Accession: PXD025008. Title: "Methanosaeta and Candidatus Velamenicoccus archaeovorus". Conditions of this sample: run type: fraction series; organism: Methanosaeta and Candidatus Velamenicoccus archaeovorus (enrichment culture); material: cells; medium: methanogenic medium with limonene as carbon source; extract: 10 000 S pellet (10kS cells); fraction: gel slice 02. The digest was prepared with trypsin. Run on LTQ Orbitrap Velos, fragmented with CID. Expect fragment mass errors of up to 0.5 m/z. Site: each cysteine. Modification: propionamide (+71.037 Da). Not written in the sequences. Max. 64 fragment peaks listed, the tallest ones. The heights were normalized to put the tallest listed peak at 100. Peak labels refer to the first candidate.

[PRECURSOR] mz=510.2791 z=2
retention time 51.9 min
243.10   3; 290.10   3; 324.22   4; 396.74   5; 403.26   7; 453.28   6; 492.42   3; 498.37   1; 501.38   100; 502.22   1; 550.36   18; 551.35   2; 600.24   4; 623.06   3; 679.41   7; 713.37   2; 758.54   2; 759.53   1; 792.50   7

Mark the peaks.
{"y2": 290.10, "y3": 403.26, "y4": 550.36, "y5": 679.41, "y6": 792.50, "y6++": 396.74, "b3-NH3": 324.22, "b4-NH3": 453.28, "b5-NH3": 600.24, "precursor-H2O++": 501.38, "y4 M+1": 551.35}

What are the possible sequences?
QVLEFLDR
Posterior probability: 0.99